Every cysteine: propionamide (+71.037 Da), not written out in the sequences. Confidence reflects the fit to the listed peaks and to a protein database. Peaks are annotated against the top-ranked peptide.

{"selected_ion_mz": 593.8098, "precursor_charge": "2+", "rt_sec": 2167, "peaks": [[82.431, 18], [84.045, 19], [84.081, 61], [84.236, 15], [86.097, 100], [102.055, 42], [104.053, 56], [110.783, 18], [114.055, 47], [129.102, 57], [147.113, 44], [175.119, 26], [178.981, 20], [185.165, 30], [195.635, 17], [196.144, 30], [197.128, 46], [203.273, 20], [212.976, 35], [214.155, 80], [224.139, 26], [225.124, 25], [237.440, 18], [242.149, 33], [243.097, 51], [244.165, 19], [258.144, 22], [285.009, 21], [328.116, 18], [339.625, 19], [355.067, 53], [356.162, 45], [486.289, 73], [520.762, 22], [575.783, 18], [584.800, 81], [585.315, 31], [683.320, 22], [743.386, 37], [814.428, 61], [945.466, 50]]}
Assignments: 84.05 immonium E-H2O, 84.08 immonium K-NH3, 86.10 immonium L/I, 102.06 immonium E, 104.05 immonium M, 129.10 y1-H2O, 147.11 y1, 214.16 a2, 224.14 b2-H2O, 225.12 b2-NH3, 242.15 b2, 258.14 y2-H2O, 356.16 b3-NH3, 486.29 y4, 584.80 p-H2O 2+, 683.32 b6-H2O, 743.39 y6, 814.43 y7, 945.47 y8
ID: QLMAQEPLEK (99%)
Mods: none
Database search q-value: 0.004
Neutral mass: 1185.605 Da
Order taken from the database: Q1-L2, Q5-E6, P7-E9

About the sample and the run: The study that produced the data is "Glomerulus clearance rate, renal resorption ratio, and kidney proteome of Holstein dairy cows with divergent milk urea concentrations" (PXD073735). Taxonomy: Bos taurus. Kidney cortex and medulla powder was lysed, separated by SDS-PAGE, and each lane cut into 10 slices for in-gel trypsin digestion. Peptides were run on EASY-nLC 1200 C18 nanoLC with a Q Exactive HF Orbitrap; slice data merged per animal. Recorded for this sample: strain: German Holstein; material: kidney cortex and medulla; medium: total mixed ration, 15% crude protein. Proteolysis was carried out with trypsin. Mass spectrometer: Q Exactive HF.